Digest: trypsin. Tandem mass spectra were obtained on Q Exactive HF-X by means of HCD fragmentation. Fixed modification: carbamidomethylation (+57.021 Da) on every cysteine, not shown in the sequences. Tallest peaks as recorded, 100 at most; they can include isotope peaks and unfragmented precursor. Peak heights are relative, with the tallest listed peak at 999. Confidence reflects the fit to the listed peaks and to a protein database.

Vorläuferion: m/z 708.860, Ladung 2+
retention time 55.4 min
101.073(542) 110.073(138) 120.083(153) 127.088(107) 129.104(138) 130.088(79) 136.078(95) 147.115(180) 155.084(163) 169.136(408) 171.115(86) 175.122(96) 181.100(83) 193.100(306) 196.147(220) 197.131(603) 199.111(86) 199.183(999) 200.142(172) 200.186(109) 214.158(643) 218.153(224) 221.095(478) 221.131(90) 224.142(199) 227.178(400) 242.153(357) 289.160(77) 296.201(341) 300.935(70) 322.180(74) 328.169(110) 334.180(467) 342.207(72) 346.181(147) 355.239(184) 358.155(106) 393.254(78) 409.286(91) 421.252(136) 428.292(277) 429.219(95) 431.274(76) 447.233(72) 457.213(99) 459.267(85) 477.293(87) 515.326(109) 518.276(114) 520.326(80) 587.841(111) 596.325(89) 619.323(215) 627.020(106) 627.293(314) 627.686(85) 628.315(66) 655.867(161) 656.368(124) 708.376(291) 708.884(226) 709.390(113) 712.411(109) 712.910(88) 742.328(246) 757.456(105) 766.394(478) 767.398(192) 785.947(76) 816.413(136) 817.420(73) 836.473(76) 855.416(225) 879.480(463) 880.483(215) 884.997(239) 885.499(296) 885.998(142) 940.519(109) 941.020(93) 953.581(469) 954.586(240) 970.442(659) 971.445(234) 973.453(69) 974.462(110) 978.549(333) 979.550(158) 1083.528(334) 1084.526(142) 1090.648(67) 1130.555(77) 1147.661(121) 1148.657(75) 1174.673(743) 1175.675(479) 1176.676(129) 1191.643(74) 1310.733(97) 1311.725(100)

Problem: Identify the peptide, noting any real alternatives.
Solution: {"GYLIDLDGTMYR": 0.90}

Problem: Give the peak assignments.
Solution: 175.12 = y1, 742.33 = y6, 855.42 = y7, 970.44 = y8, 1083.53 = y9, 221.10 = b2, 334.18 = b3, 193.10 = a2, 136.08 = imm. Y, 971.45 = y8 13C, 1084.53 = y9 13C
Likely also present: QLPVVIFTASGGAR, charge 2, m/z 708.41; its peaks: 242.15 = b2, 518.28 = y6, 619.32 = y7, 766.39 = y8, 879.48 = y9, 978.55 = y10, 1174.67 = y12